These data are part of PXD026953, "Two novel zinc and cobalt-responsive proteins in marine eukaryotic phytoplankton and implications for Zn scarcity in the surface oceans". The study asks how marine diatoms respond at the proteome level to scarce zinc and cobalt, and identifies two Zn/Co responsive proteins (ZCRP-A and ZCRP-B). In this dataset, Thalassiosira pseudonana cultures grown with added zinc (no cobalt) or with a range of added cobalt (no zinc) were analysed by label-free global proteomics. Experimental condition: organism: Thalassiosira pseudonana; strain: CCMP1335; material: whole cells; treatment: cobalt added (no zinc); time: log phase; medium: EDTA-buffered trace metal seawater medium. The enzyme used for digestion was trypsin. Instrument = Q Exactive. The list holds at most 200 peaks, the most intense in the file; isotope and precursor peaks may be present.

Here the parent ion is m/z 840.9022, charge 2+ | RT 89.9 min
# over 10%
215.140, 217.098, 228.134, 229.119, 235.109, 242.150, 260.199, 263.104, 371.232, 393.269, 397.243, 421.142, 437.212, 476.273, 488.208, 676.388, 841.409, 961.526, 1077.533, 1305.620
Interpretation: FDINDDGEVSLSELK
Estimated confidence: 0.90
Modifications: none
Theoretical neutral mass: 1679.7890 Da
Bond coverage: 6 of 14
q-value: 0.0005
Source protein: Plant like protein (THAPSDRAFT_1909, B8BS98)
Residues: 102-116
Labelled peaks:
b2 263.104
y12 1305.620
y4 476.273
y6 676.388
y9 961.526
y2 260.199
y3-H2O 371.232
a2 235.109
IN internal 228.134
DI internal 229.119